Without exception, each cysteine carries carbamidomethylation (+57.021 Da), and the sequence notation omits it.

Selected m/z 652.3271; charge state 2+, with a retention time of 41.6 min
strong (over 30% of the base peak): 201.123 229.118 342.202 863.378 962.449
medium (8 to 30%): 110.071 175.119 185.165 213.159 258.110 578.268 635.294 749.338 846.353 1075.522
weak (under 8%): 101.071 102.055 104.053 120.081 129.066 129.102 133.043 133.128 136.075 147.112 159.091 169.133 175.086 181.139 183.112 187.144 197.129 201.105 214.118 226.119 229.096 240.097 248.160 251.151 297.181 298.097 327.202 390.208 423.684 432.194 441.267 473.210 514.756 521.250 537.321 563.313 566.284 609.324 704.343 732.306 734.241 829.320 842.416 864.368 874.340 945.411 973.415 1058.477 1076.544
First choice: DILVNNGGMSQR
How sure: 99%
Modifications: none | Elemental formula: C52H90N18O19S | Calculated monoisotopic mass: 1302.6350 Da | Share of listed intensity explained: 77% | Cleavages seen: 9 of 11 | Taxon: Homo sapiens | Neutral mass: 1302.640 Da | Stretches of unproven order: D1-I2, S10-Q11
Annotation:
101.071: imm Q
104.053: imm M
175.119: y1
185.165: internal LV-28
201.123: a2
213.159: internal LV
214.118: internal VN
229.118: b2
327.202: internal LVN
342.202: b3
390.208: y3
423.684: y8-17^2
432.194: y8^2
441.267: b4
473.210: y9-17^2
521.250: y4
578.268: y5
635.294: y6
732.306: y7-17
749.338: y7
846.353: y8-17
863.378: y8
945.411: y9-17
962.449: y9
1075.522: y10

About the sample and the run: The biological material was derived from Homo sapiens. Sample details: strain: HCA2-hTert; material: primary fibroblasts; genotype: wild type; treatment: heavy SILAC labeling (13C6 Arg, 13C6 Lys); time: 4 days of labeling; medium: SILAC MEM with 15% dialyzed FBS; setting: confluent quiescent culture; fraction: 4. Note that fragmentation was by HCD.